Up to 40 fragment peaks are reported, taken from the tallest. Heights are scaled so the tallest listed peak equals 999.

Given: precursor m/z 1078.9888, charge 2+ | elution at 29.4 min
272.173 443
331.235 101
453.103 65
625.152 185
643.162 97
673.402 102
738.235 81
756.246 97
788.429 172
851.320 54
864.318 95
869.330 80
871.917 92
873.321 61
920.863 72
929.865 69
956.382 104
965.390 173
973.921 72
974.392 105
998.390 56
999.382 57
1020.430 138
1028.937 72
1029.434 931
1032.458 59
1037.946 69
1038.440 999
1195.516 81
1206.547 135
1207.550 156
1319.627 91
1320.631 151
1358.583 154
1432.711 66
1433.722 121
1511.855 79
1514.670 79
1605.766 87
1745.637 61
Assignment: unidentified
Measured neutral mass: 2155.963 Da

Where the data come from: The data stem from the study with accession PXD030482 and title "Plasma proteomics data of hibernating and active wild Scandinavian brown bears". Material from Ursus arctos arctos was analysed. Plasma proteomics of wild subadult Scandinavian brown bears sampled during hibernation (winter) and in the active state (summer). Paired winter and summer samples from the same bears allow identification of proteins linked to hibernation physiology. Experimental condition: material: blood plasma (EDTA); extract: 50K MWCO filter permeate. The proteins had been digested by trypsin. These are HCD spectra acquired on Q Exactive HF.